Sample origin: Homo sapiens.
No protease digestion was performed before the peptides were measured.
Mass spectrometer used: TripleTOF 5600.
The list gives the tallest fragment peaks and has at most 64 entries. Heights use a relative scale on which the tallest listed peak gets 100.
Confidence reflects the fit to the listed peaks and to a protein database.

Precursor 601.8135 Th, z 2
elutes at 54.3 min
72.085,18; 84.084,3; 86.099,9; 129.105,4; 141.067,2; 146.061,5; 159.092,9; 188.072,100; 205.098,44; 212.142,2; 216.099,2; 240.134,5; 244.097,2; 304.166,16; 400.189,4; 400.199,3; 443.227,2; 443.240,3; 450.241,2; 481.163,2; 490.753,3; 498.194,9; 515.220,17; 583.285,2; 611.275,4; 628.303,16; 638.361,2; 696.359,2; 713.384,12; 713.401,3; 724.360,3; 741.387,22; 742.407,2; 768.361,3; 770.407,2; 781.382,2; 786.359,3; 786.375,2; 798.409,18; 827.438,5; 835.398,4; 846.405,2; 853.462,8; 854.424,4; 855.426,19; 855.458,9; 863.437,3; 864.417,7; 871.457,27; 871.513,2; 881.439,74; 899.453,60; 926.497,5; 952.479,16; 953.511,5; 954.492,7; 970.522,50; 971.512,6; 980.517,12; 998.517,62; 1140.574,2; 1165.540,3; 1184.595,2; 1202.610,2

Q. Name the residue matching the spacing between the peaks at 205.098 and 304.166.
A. With a residue mass of 99.068, valine (V) matches the gap of 99.068.

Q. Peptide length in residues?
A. 10 amino acid residues.

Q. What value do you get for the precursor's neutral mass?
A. (m/z − 1.00728) × 2 = 1201.612 Da.

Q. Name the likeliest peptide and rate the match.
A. NERDLLGTVW (confident)

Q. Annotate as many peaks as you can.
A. 86.099 [imm(L/I)], 159.092 [imm(W)], 205.098 [y(1)], 216.099 [a(2)], 244.097 [b(2)], 304.166 [y(2)], 400.189 [b(3)], 450.241 [b(8)++], 490.753 [b(9)-H2O++], 498.194 [b(4)-NH3], 515.220 [b(4)], 611.275 [b(5)-NH3], 628.303 [b(5)], 724.360 [b(6)-NH3], 741.387 [b(6)], 781.382 [b(7)-NH3], 798.409 [b(7)], 871.457 [a(8)], 881.439 [b(8)-H2O], 899.453 [b(8)], 980.517 [b(9)-H2O], 998.517 [b(9)], 1202.610 [prec]

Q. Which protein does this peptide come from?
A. Ethylmalonyl-CoA decarboxylase (ECHDC1, Q9NTX5), residues 281 to 290.

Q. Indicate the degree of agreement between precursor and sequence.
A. Theory gives m/z 601.8118; the error is then +2.8 ppm.